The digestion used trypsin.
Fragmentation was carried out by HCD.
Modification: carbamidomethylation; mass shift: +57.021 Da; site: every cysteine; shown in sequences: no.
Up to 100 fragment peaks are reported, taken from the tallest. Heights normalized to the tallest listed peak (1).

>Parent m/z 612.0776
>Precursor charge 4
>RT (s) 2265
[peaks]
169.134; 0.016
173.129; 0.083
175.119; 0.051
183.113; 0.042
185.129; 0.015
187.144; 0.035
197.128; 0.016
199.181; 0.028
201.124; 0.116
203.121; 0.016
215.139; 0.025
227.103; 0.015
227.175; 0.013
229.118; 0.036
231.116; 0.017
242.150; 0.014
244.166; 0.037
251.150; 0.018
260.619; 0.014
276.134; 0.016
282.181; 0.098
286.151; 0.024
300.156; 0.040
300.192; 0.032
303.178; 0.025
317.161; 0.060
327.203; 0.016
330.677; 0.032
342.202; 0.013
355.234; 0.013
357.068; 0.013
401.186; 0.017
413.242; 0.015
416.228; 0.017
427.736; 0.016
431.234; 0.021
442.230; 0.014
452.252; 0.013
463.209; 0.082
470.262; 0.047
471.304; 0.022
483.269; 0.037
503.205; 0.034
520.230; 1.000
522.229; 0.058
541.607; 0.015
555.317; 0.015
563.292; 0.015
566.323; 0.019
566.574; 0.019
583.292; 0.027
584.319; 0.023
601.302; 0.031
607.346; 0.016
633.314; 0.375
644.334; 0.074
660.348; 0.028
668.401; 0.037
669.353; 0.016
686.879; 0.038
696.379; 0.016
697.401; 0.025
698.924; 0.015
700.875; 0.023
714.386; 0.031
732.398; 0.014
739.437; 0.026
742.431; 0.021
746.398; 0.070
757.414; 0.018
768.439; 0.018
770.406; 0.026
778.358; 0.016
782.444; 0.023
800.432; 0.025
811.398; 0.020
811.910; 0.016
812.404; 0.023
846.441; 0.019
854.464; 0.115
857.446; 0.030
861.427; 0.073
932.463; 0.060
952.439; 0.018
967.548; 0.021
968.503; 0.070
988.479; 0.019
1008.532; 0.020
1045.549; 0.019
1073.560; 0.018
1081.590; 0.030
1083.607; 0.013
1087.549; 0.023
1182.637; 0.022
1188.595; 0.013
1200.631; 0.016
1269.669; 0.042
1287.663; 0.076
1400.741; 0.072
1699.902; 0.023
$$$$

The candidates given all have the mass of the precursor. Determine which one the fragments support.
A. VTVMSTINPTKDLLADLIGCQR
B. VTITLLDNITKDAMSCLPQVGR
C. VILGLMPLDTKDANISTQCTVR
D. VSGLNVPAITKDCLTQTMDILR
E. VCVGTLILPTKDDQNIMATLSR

Final answer: A, VTVMSTINPTKDLLADLIGCQR. Series b and y, matched ions: 25 for A, 2 for B, 2 for C, 1 for D and 2 for E.

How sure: 99%
Identified fragments: {"y1": 175.119, "y2": 303.178, "y3": 463.209, "y4": 520.230, "y4(2+)": 260.619, "y5": 633.314, "y5(2+)": 317.161, "y6": 746.398, "y7": 861.427, "y8": 932.463, "y9": 1045.549, "y14(2+)": 800.432, "y15(2+)": 857.446, "y19(2+)": 1073.560, "b2": 201.124, "b3": 300.192, "b4": 431.234, "b7": 732.398, "b8": 846.441, "b12": 1287.663, "b12(2+)": 644.334, "b13": 1400.741, "b13(2+)": 700.875, "b14(2+)": 757.414, "b16": 1699.902, "y2-17": 286.151, "y4-17": 503.205, "b2-18": 183.113, "b3-18": 282.181, "b6-18": 601.302, "b7-18": 714.386, "a2": 173.129, "int. LA": 185.129, "int. TI-28": 187.144, "int. TI-18": 197.128, "int. LL-28": 199.181, "int. VM-28": 203.121, "int. TI": 215.139, "int. LL": 227.175, "int. DL": 229.118, "int. VM": 231.116, "int. LAD": 300.156, "int. PTK": 327.203, "int. DLL": 342.202, "int. DLLA": 413.242, "int. PTKD": 442.230, "int. PTKDL": 555.317, "int. PTKDLL": 668.401}